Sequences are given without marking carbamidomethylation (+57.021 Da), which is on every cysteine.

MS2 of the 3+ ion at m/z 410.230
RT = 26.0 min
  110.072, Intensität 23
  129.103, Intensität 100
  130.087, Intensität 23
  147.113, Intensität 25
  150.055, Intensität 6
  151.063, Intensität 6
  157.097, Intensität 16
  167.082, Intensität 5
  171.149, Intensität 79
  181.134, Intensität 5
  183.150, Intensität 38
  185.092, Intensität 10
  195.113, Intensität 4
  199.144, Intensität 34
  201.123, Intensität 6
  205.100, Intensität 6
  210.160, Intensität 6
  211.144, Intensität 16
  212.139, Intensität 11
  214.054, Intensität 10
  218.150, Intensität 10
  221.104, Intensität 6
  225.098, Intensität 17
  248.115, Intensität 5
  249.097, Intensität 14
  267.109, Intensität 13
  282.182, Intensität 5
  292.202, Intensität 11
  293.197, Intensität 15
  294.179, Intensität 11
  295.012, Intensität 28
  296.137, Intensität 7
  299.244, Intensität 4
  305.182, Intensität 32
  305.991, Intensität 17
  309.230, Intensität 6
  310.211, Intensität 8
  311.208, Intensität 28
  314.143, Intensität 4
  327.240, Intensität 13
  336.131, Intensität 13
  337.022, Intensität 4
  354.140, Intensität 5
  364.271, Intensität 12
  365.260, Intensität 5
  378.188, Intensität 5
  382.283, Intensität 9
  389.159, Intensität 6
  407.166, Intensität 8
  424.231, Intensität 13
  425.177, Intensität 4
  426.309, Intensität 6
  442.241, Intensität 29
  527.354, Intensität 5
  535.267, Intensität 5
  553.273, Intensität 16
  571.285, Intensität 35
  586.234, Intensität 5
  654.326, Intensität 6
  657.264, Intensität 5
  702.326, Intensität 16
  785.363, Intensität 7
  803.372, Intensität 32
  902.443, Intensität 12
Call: KVVVTMEHSAK, probability 99%
Elemental formula: C53H93N15O16S | From protein: Succinyl-CoA:3-ketoacid coenzyme A transferase 1, mitochondrial (OXCT1, P55809) | Observed mass: 1227.668 Da
Peak labels: 110.072 -> imm. H, 129.103 -> y1-H2O, 130.087 -> y1-NH3, 147.113 -> y1, 201.123 -> y2-NH3, 210.160 -> b2-H2O, 211.144 -> b2-NH3, 218.150 -> y2, 296.137 -> int(HSA), 299.244 -> a3, 305.182 -> y3, 309.230 -> b3-H2O, 310.211 -> b3-NH3, 327.240 -> b3, 336.131 -> int(EHS-H2O), 354.140 -> int(EHS), 424.231 -> y4-H2O, 425.177 -> int(EHSA), 426.309 -> b4, 442.241 -> y4, 527.354 -> b5, 553.273 -> y5-H2O, 571.285 -> y5, 702.326 -> y6, 785.363 -> y7-H2O, 803.372 -> y7, 902.443 -> y8

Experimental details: Sampled organism(s): Homo sapiens. Fragment ions were generated by HCD.